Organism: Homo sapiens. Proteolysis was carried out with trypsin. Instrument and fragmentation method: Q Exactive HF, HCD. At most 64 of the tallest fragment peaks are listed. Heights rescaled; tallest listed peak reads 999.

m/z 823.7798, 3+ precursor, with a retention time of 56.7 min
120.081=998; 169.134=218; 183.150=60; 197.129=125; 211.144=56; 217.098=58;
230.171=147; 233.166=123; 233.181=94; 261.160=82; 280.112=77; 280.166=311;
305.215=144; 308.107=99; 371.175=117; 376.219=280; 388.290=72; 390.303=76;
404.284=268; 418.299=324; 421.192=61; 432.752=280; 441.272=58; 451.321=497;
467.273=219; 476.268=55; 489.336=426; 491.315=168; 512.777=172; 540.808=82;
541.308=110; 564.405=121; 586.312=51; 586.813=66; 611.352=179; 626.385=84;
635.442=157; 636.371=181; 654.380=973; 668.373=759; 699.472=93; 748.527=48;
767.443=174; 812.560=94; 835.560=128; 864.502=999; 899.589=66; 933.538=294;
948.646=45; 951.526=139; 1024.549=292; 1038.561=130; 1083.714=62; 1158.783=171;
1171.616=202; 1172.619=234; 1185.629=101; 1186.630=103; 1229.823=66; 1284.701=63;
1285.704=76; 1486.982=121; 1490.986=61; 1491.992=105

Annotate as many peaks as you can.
{"y1": 451.321, "y2": 611.352, "y3": 668.373, "y4": 767.443, "y5^2+": 432.752, "y6": 951.526, "y6^2+": 476.268, "y7": 1038.561, "y8": 1185.629, "b1": 404.284, "b2": 491.315, "b3": 654.380, "b6": 1024.549, "b7": 1171.616, "b8": 1284.701, "b3-H2O": 636.371, "a3": 626.385, "internal-PV-CO": 169.134, "internal-PL-CO": 183.150, "internal-PV": 197.129, "internal-PL": 211.144, "internal-FI-CO": 233.166, "internal-FI": 261.160, "internal-C(+57.02)F-CO": 280.112, "internal-C(+57.02)F": 308.107, "internal-PLC(+57.02)": 371.175, "internal-LC(+57.02)F": 421.192, "imm. F": 120.081, "tag ion": 305.215, "b7 13C": 1172.619, "y8 13C": 1186.630, "b8 13C": 1285.704}

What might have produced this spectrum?
(+304.21)-VSYPLC(+57.02)FIFSSPVGC(+57.02)K(+304.21), 99%

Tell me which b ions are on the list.
b1, b2, b3, b6, b7 and b8.

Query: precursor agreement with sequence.
Calculation gives m/z 823.7770, hence an error of +3.3 ppm.

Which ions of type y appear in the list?
y1, y2, y3, y4, y5, y6, y7 and y8.